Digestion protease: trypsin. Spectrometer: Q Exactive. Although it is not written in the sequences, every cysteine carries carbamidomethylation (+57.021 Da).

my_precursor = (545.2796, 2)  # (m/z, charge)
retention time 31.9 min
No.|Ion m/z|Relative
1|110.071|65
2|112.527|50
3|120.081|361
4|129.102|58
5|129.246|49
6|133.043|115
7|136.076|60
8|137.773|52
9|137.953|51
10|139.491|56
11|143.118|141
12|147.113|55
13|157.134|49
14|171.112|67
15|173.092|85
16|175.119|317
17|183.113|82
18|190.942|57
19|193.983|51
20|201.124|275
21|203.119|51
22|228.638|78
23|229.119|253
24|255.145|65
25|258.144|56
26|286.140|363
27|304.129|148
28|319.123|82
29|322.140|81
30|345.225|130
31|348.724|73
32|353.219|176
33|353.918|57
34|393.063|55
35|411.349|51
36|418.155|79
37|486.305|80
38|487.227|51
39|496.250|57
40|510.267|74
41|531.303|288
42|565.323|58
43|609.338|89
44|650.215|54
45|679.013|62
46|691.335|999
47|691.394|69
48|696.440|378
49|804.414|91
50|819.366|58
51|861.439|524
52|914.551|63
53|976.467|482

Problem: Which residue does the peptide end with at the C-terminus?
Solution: Residue: arginine (R).

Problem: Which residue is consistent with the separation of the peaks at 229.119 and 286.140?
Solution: Peak-to-peak difference 57.021; matches glycine (G), residue mass 57.021.

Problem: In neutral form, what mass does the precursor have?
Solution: 1088.545 Da, the result of (m/z minus 1.00728) times 2.

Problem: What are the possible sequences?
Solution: LDGICWAVR
Chance of being right: 99%

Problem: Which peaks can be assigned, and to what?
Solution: immonium C(cam) = 133.043, int. GI-CO = 143.118, int. GI = 171.112, y1 = 175.119, a2 = 201.124, b2 = 229.119, a3 = 258.144, b3 = 286.140, y3 = 345.225, int. CWA = 418.155, y4 = 531.303, y5 = 691.335, y6 = 804.414, y7 = 861.439, y8 = 976.467

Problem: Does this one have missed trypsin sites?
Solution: It has none.

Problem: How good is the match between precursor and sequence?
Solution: +0.9 ppm, based on a calculated m/z of 545.2791.

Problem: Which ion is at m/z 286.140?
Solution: The signal at m/z 286.140 is annotated b3: the first 3 residues (LDG), charge 1+.

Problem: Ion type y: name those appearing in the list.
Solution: y1, y3, y4, y5, y6, y7 and y8.